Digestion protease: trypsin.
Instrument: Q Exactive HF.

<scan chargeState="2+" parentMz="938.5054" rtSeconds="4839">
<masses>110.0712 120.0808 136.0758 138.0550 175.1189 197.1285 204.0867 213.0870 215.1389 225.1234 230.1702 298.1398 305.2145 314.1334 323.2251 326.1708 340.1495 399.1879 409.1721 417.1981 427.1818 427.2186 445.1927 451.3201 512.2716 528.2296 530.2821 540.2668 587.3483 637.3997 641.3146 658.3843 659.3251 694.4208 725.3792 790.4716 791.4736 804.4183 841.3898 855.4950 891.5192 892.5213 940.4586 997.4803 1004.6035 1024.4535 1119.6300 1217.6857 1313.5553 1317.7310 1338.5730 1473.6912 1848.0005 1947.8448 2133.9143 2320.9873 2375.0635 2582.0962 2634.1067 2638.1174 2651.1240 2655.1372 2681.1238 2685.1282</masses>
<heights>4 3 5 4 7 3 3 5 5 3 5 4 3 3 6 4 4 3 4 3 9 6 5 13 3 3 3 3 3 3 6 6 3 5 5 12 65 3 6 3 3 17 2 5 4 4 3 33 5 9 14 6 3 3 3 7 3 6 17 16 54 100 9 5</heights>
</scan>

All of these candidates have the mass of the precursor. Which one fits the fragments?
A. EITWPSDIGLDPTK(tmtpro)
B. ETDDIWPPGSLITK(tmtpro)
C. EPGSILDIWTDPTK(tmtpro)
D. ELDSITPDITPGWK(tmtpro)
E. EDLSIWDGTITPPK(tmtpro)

ELDSITPDITPGWK(tmtpro), choice D.

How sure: 99%
Peaks accounted for: 451.3201 (y1); 637.3997 (y2); 694.4208 (y3); 791.4736 (y4); 892.5213 (y5); 1217.6857 (y8); 445.1927 (b4); 659.3251 (b6); 225.1234 (b2-H2O); 340.1495 (b3-H2O); 427.1818 (b4-H2O); 540.2668 (b5-H2O); 641.3146 (b6-H2O); 215.1389 (a2); 417.1981 (a4); 314.1334 (int. TPD); 326.1708 (int. PDI); 427.2186 (int. ITPD); 305.2145 (cleaved tag)